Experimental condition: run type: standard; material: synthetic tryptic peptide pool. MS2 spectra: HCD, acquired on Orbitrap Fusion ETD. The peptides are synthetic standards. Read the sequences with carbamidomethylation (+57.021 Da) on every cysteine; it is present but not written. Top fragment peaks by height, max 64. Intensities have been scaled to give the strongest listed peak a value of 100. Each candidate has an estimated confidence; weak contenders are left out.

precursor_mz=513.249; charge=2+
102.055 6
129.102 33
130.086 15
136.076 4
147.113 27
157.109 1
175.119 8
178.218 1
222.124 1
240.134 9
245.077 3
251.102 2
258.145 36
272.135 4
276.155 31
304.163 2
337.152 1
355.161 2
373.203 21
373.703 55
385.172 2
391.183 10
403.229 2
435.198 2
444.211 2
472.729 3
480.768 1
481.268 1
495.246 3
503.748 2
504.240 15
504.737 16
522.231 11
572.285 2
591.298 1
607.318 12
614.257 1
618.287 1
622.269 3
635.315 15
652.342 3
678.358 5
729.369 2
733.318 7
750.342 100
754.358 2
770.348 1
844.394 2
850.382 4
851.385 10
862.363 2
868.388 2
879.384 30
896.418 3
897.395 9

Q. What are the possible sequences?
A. RDYSIDEK
Probability: 0.95
Other candidates: none found

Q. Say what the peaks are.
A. [(750.34, "b6"), (258.15, "y2-H2O"), (129.10, "y1-H2O"), (276.16, "y2"), (879.38, "b7"), (147.11, "y1"), (504.74, "precursor-NH3^2"), (635.32, "b5"), (504.24, "precursor-H2O^2"), (130.09, "y1-NH3"), (607.32, "a5"), (522.23, "b4"), (391.18, "y3"), (851.39, "y7-H2O"), (733.32, "b6-NH3"), (102.06, "immonium E"), (136.08, "immonium Y"), (272.14, "b2"), (245.08, "DE internal"), (754.36, "y6"), (435.20, "b3"), (862.36, "b7-NH3"), (251.10, "YS internal"), (591.30, "y5"), (618.29, "b5-NH3")]

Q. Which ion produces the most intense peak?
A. The peak at m/z 750.342 comes from b6, that is, the first 6 residues (RDYSID), charge 1+.

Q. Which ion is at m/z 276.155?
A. Ion y2 is the peak at m/z 276.155: the last 2 residues (EK), charge 1+.

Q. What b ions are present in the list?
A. b2, b3, b4, b5, b6 and b7.

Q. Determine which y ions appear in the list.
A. y1, y2, y3, y5 and y6.